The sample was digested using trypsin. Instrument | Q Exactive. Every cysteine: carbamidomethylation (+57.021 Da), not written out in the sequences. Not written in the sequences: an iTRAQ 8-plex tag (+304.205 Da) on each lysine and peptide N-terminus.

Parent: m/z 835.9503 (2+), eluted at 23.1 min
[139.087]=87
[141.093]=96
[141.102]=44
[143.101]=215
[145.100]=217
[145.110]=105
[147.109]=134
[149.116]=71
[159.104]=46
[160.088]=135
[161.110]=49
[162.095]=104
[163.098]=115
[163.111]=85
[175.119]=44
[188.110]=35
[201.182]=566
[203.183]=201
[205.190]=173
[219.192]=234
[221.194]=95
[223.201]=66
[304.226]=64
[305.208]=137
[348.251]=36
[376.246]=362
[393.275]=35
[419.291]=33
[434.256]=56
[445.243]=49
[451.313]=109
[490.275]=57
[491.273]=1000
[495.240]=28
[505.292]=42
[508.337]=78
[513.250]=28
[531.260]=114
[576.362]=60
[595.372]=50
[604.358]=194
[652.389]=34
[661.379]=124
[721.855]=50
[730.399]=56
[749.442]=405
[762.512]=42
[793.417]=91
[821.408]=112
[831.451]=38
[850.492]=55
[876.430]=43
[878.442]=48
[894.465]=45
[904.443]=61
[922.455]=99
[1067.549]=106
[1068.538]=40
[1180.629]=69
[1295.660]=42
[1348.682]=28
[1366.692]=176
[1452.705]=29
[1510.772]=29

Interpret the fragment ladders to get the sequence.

The neutral mass calculated from the precursor m/z 835.9503 and charge 2+ is 1669.886 Da.

y series, C-terminal residue first, counted from water plus a proton (19.018):
y1 451.313: +432.295 = K(+304.21)
y2 508.337: +57.024 = G
y3 595.372: +87.035 = S
y4 652.389: +57.017 = G
y5 749.442: +97.053 = P
y6 850.492: +101.050 = T
y8 1067.549: +217.057 = a mass that would fit C(+57.02) + G
y9 1180.629: +113.080 = L/I
y10 1295.660: +115.031 = D
Subtracting the last y ion from MH+: 375.23 = A with the terminal +304.21

b series | from N-terminus | start H+ (1.007):
b1 376.246: +375.239 = A with the terminal +304.21
b2 491.273: +115.027 = D
b3 604.358: +113.085 = L/I
b4 661.379: +57.021 = G
b5 821.408: +160.029 = C(+57.02)
b6 922.455: +101.047 = T

The matched peptide is ADIGCTPGSGK, calculated mass 1669.892 Da. These steps cannot tell L from I.

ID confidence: confident
Identified fragments:
491.273: b2
749.442: y5
376.246: b1
604.358: b3
305.208: intact tag
661.379: b4
821.408: b5
451.313: y1
1067.549: y8
922.455: b6
793.417: a5
508.337: y2
1180.629: y9
904.443: b6-H2O
576.362: a3
850.492: y6
595.372: y3
894.465: a6
1295.660: y10
348.251: a1
652.389: y4